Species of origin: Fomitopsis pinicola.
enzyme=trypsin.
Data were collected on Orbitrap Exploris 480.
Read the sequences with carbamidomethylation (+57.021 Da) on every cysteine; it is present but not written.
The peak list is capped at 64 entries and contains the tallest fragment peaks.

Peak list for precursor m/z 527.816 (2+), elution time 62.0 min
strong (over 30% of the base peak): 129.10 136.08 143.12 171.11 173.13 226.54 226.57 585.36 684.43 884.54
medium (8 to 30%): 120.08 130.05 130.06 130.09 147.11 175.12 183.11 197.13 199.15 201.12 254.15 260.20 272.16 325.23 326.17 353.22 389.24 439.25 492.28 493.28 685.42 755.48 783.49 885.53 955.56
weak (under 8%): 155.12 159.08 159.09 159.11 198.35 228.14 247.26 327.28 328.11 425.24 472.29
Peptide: VAEGLLSLPR, high, 99%
Elemental formula: C47H83N13O14
Precursor neutral mass: 1053.617 Da
Order not shown by the fragments: G4-L5, S7-P9
Fragment ions:
| m/z | ion |
|---|---|
| 143.12 | a2+ |
| 171.11 | b2+ |
| 175.12 | y1+ |
| 272.16 | a3+ |
| 472.29 | y4+ |
| 585.36 | y5+ |
| 755.48 | y7+ |
| 955.56 | y9+ |
Apparently also in the isolation window: GLTVVPVELK (2+, m/z 527.83): y1+ 147.11, y2+ 260.20, y3+ 389.24, y6+ 684.43, y7+ 783.49, y8+ 884.54